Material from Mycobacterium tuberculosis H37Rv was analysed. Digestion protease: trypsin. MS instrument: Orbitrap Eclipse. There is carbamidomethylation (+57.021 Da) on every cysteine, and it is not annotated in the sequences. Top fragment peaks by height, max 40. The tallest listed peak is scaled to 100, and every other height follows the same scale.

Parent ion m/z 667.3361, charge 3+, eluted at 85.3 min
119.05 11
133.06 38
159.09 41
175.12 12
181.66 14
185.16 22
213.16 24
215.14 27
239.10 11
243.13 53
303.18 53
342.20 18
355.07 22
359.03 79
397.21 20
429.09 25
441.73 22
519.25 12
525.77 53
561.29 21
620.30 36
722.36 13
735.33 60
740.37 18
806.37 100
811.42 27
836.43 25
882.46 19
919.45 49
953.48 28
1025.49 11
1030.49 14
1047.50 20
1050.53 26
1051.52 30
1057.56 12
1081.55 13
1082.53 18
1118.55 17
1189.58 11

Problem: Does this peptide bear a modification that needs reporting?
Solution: None to report.

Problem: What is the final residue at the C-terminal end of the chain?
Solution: R, that is, arginine.

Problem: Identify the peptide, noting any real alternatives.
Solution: LEVVDPSAAAQLADTTDQR (99%)

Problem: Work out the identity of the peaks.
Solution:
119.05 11 ?
133.06 38 ?
159.09 41 ?
175.12 12 y1
181.66 14 ?
185.16 22 ?
213.16 24 ?
215.14 27 a2
239.10 11 ?
243.13 53 b2
303.18 53 y2
342.20 18 b3
355.07 22 ?
359.03 79 ?
397.21 20 ?
429.09 25 ?
441.73 22 ?
519.25 12 y4
525.77 53 ?
561.29 21 ?
620.30 36 y5
722.36 13 ?
735.33 60 y6
740.37 18 ?
806.37 100 y7
811.42 27 b8
836.43 25 ?
882.46 19 b9
919.45 49 y8
953.48 28 ?
1025.49 11 ?
1030.49 14 y9-17
1047.50 20 y9
1050.53 26 ?
1051.52 30 ?
1057.56 12 ?
1081.55 13 b11
1082.53 18 ?
1118.55 17 y10
1189.58 11 y11

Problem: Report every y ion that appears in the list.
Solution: y1, y2, y4, y5, y6, y7, y8, y9, y10 and y11.

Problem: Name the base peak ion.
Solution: It is y7 at m/z 806.37: the last 7 residues (ADTTDQR), charge 1+.

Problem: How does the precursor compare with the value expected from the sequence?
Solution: Error +0.3 ppm vs. calculated m/z 667.3359.

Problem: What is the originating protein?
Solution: ESX-1 secretion-associated protein EspK (espK, P9WJC1), residues 617 to 635.